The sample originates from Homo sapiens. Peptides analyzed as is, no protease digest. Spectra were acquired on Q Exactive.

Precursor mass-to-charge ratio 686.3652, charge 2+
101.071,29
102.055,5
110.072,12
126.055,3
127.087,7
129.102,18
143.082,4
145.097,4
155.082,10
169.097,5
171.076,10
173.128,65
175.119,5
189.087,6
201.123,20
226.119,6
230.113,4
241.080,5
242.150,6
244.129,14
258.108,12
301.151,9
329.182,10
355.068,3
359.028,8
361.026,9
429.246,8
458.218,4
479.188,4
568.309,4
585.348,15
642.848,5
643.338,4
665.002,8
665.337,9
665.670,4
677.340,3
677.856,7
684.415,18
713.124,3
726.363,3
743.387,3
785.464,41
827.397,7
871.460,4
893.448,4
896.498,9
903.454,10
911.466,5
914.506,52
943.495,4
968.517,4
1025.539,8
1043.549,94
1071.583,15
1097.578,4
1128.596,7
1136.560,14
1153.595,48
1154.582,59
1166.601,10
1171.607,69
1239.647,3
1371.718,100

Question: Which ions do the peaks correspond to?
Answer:
244.13: y3
301.15: y4
429.25: y5
585.35: y6
684.42: y7
785.46: y8
914.51: y9
1043.55: y10
1171.61: y11
642.85: y12++
201.12: b2
329.18: b3
1071.58: b9
1128.60: b10
226.12: y3-H2O
896.50: y9-H2O
1025.54: y10-H2O
1153.60: y11-H2O
1154.58: y11-NH3
173.13: a2
677.86: precursor-NH3++
1371.72: precursor
127.09: int GP-CO
155.08: int GP
169.10: int PA
230.11: int QE-CO
242.15: int LQ
258.11: int QE
101.07: immonium Q
102.06: immonium E

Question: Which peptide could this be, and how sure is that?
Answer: SLQEETVRKGPAG
Chance of being right: 99%
Other possibilities: nothing close

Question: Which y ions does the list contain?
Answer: y3, y4, y5, y6, y7, y8, y9, y10, y11 and y12.

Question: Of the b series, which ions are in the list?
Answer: b2, b3, b9 and b10.

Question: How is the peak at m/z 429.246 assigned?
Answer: Ion y5 is the peak at m/z 429.246: the last 5 residues (KGPAG), charge 1+.